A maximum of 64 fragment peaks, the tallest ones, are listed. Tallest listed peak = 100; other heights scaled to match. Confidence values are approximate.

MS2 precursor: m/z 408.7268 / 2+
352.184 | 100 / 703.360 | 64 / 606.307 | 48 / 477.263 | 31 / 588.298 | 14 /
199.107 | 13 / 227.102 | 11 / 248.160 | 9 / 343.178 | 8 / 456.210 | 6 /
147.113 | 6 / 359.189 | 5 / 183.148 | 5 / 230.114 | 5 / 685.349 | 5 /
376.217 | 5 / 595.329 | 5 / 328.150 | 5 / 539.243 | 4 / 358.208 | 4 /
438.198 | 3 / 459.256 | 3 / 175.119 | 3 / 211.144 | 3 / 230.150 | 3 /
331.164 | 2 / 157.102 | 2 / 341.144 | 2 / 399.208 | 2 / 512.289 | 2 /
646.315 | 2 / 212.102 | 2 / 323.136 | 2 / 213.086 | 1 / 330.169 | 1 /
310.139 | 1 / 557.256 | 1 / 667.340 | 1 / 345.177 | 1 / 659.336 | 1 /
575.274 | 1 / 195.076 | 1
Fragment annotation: {"147.113": "y(1)", "183.148": "a(2)", "199.107": "int(PE-CO)", "211.144": "b(2)", "212.102": "int(TQ-H2O)", "227.102": "int(PE)", "230.114": "int(TQ)", "230.150": "y(2)-H2O", "248.160": "y(2)", "310.139": "int(PET-H2O)", "328.150": "int(PET)", "343.178": "y(6)-H2O++", "352.184": "y(6)++", "358.208": "y(3)-H2O", "359.189": "y(3)-NH3", "376.217": "y(3)", "456.210": "int(PETQ)", "459.256": "y(4)-H2O", "477.263": "y(4)", "557.256": "int(PETQT)", "588.298": "y(5)-H2O", "606.307": "y(5)", "685.349": "y(6)-H2O", "703.360": "y(6)"}
Proposed sequence: LPETQTK
Estimated confidence: 99%
Modifications: none; Chemical formula: C35H61N9O13; Calculated monoisotopic mass: 815.4389 Da; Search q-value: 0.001; Source protein: Alpha,alpha-trehalose-phosphate synthase [UDP-forming] 5 (TPS5, O23617); Protein's organism: Arabidopsis thaliana; Measured neutral mass: 815.439 Da

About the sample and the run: Origin (species): Arabidopsis thaliana. The protease here was trypsin.